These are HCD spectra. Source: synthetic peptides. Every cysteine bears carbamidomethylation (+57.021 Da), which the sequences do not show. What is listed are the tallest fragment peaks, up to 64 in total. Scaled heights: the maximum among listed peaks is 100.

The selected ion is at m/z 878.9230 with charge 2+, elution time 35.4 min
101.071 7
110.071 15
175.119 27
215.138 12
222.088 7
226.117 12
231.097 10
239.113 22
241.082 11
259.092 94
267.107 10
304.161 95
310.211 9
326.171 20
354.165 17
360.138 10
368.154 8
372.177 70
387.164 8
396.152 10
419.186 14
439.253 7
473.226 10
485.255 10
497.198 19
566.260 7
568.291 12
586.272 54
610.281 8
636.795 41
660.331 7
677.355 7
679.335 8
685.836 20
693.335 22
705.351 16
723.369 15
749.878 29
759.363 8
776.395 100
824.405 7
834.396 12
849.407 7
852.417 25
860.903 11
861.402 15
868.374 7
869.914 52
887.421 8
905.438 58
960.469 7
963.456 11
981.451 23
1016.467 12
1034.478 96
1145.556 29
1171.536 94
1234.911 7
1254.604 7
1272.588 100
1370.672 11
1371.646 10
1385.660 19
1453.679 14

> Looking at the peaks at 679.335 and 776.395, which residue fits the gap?
The spacing comes out at 97.060. That corresponds to proline (P), residue mass 97.053.

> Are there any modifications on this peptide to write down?
Modifications to report: none.

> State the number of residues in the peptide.
Its length is 14 residues.

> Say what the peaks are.
Imm-H: 110.071
y1+: 175.119
IT internal: 215.138
a2+: 231.097
TH internal: 239.113
b2-H2O+: 241.082
b2+: 259.092
HE internal: 267.107
y2+: 304.161
b3-H2O+: 354.165
THE internal: 368.154
b3+: 372.177
HEE internal: 396.152
y3+: 419.186
b4+: 485.255
THEE internal: 497.198
y4+: 566.260
b5-H2O+: 568.291
y9++: 586.272
y10++: 636.795
y5+: 679.335
y11++: 693.335
b6-H2O+: 705.351
b6+: 723.369
y12++: 749.878
y6-NH3+: 759.363
y6+: 776.395
b7-H2O+: 834.396
b7+: 852.417
precursor-H2O++: 869.914
y7-H2O+: 887.421
y7+: 905.438
b8-H2O+: 963.456
b8+: 981.451
y8-H2O+: 1016.467
y8+: 1034.478
y9+: 1171.536
y10+: 1272.588
y11+: 1385.660
b12+: 1453.679

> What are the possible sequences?
EEIITHEEPLFDER, 99%

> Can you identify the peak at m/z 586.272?
The ion at m/z 586.272 is y9++, corresponding to the last 9 residues (HEEPLFDER), charge 2+.